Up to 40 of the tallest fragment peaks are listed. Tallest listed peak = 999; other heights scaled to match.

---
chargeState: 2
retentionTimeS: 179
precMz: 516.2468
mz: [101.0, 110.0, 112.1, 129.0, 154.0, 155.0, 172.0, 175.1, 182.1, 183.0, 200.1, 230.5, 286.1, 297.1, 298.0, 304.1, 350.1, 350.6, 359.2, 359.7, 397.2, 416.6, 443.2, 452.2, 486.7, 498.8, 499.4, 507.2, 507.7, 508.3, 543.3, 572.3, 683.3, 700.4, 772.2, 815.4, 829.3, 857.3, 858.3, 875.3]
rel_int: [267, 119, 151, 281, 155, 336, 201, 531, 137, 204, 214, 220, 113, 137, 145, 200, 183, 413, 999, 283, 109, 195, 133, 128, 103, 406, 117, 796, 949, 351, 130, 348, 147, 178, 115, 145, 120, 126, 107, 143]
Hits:
- QADQEERR 0.40
- QAQDEERR 0.30
Precursor neutral mass: 1030.479 Da
Marked peaks (top candidate):
m/z 101.0: a_1
m/z 172.0: a_2
m/z 175.1: y_1
m/z 182.1: b_2-H2O
m/z 183.0: b_2-NH3
m/z 200.1: b_2
m/z 297.1: b_3-H2O
m/z 298.0: b_3-NH3
m/z 359.2: y_5(2+)
m/z 443.2: b_4
m/z 452.2: y_7(2+)
m/z 507.2: precursor-H2O(2+)
m/z 572.3: b_5
m/z 683.3: b_6-H2O
m/z 700.4: y_5-NH3
m/z 815.4: y_6-NH3
m/z 857.3: b_7

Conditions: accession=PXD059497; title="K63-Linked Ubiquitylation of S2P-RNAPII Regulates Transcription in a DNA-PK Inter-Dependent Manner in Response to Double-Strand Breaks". In terms of species, the sample is from Homo sapiens. Recorded for this sample: strain: U2OS; material: cell lysate immunoprecipitate; treatment: neocarzinostatin; time: 2 h; antibody: control IgG; extract: immunoprecipitation, on-bead digestion. The digesting enzyme was trypsin. The fragmentation method was HCD, and the measurements were made on Orbitrap Fusion Lumos. Fragment tolerance: 0.5 m/z.